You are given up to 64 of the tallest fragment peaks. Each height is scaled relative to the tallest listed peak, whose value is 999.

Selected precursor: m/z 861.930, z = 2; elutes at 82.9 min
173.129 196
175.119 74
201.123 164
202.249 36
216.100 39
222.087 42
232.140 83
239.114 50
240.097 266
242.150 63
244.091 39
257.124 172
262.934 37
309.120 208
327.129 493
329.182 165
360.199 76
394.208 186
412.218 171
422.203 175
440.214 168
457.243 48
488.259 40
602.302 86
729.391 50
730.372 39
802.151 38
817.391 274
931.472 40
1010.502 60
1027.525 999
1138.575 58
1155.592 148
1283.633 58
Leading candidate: (pyro)-QQSLQQPLSQNQQGR, 99%
Mods: cyclisation to pyroglutamate on the N-terminus
Formula: C70H115N25O26
Theoretical neutral mass: 1721.8445 Da
Share of listed intensity explained: 88%
Bonds covered: 11 of 14
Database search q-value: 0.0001
Stretches of unproven order: Q1-Q2, P7-L8, S9-Q10
Identified fragments: 173.129 [internal-SL-CO]; 175.119 [y_1]; 201.123 [internal-SL]; 216.100 [internal-QS]; 222.087 [b_2-H2O]; 232.140 [y_2]; 240.097 [b_2]; 242.150 [internal-LQ]; 257.124 [internal-QQ]; 309.120 [b_3-H2O]; 327.129 [b_3]; 329.182 [internal-QSL]; 360.199 [y_3]; 412.218 [a_4]; 422.203 [b_4-H2O]; 440.214 [b_4]; 457.243 [internal-QSLQ]; 488.259 [y_4]; 602.302 [y_5]; 817.391 [y_7]; 1010.502 [y_9-NH3]; 1027.525 [y_9]; 1155.592 [y_10]; 1283.633 [y_11]

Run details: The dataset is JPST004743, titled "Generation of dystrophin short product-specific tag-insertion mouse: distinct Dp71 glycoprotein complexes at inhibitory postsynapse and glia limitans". Source species: Mus musculus. Anti-HA immunoprecipitation of Dp71 complexes from adult mouse brain tissue; LC-MS/MS on a Q Exactive. Peptides were produced with trypsin as the protease. Instrument: Q Exactive (fragmentation by HCD).